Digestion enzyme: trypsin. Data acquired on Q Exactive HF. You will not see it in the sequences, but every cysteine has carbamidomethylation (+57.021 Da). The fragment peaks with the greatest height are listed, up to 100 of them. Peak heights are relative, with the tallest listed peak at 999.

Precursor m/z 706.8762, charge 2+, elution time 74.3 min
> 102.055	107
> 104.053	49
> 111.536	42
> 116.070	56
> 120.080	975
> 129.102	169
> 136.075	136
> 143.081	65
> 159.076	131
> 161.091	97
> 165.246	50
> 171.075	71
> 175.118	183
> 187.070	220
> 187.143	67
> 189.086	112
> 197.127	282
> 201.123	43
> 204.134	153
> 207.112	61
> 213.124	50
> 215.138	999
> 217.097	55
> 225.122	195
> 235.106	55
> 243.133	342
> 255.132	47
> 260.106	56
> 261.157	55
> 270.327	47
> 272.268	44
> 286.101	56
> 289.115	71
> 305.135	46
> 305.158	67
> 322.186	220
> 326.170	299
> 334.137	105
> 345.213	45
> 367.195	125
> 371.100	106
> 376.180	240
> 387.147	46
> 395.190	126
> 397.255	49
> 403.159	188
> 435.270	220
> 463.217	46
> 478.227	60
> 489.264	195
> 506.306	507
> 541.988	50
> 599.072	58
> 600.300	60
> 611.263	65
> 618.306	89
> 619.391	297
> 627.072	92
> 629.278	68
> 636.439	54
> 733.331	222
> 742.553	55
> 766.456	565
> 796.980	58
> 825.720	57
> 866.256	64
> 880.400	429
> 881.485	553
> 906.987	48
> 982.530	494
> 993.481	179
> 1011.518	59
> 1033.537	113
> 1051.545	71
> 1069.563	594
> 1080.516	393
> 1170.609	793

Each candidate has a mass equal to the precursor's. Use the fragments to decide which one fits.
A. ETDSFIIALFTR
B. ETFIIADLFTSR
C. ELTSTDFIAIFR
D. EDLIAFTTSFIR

Best fit: C
Matched ions (b and y): 1 for A, 1 for B, 11 for C and 2 for D.

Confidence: very high
Ions assigned: a2 215.138; imm F 120.080; y10 1170.609; y9 1069.563; y6 766.456; y7 881.485; y4 506.306; y8 982.530; b2 243.133; b3-H2O 326.170; y5 619.391; y3 435.270; y2 322.186; b2-H2O 225.122; y1 175.118; internal-TS 189.086; a1 102.055; internal-TS-CO 161.091; internal-TS-H2O 171.075; y9-H2O 1051.545; b6-H2O 629.278; y2-NH3 305.158; internal-FI 261.157